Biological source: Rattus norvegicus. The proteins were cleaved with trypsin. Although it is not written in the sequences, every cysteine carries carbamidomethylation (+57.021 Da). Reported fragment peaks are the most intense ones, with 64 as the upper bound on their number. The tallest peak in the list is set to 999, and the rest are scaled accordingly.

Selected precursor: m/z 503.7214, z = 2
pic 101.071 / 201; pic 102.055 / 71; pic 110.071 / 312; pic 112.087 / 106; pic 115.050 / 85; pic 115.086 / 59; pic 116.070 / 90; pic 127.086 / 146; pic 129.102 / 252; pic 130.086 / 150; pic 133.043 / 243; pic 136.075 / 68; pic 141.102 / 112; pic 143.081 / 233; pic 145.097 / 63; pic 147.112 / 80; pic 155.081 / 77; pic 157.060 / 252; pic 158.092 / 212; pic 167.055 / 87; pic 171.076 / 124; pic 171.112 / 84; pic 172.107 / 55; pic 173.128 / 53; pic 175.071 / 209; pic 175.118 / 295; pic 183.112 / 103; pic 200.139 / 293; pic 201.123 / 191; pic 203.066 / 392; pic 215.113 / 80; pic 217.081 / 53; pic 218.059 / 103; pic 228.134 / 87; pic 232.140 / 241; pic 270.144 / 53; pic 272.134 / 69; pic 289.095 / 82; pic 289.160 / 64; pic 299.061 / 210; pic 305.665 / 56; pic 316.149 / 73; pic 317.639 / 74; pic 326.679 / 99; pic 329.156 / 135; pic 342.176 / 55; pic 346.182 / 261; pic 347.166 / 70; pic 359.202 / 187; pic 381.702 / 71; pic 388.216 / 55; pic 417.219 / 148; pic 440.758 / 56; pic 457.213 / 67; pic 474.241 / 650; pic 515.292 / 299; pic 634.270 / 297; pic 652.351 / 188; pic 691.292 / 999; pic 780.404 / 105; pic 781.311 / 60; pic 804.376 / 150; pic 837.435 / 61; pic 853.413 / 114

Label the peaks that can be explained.
ion	m/z
Imm-R-NH3	112.087
internal-GG	115.050
Imm-C(cam)	133.043
y1-NH3	158.092
internal-LG	171.112
a2	175.071
y1	175.118
b2	203.066
y2-NH3	215.113
internal-GC	218.059
y2	232.140
y3-NH3	272.134
internal-CGA	289.095
y3	289.160
b3	316.149
y7(2+)	317.639
y4-NH3	329.156
y4	346.182
y5	417.219
y6-NH3	457.213
y6	474.241
y7	634.270
y8	691.292
y9	804.376

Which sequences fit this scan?
SDLGCGAGGGR
Chance of being right: 99%

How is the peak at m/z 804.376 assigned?
For m/z 804.376, the assignment is y9: the last 9 residues (LGCGAGGGR), charge 1+.